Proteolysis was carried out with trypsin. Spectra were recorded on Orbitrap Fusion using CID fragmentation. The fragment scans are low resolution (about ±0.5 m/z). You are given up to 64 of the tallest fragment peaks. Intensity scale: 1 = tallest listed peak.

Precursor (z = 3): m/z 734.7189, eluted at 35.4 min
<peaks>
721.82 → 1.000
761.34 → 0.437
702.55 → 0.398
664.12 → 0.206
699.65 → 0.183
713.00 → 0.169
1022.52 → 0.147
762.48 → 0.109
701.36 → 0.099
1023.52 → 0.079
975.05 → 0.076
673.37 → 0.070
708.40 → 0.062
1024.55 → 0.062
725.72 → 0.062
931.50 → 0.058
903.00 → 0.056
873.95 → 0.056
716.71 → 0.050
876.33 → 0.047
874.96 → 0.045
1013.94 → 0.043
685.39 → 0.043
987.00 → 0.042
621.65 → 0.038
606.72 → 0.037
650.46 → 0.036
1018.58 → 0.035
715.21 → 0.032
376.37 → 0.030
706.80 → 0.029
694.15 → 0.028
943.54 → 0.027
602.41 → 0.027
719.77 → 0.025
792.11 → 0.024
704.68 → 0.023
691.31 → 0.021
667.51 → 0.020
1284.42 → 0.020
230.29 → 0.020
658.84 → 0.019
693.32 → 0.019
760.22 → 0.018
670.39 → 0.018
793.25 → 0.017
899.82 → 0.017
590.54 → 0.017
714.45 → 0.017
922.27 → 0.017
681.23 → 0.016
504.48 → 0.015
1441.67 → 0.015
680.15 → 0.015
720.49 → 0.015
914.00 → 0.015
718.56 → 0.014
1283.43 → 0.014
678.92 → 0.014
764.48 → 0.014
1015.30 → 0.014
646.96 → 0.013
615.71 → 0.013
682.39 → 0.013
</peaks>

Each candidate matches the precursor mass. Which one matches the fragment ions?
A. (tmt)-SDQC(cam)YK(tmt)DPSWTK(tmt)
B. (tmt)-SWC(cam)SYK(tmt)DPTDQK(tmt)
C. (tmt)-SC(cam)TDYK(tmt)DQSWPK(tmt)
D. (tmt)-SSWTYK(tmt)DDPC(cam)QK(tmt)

D
Ion matches (b and y): 4 for A, 7 for B, 5 for C and 13 for D.

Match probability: 99%
Marked peaks:
- 761.34: y4
- 876.33: y5
- 943.54: y11++
- 691.31: b4
- 1441.67: b8
- 721.82: b8++
- 673.37: b4-H2O
- 664.12: y3 or b7++
- 762.48: y4 isotope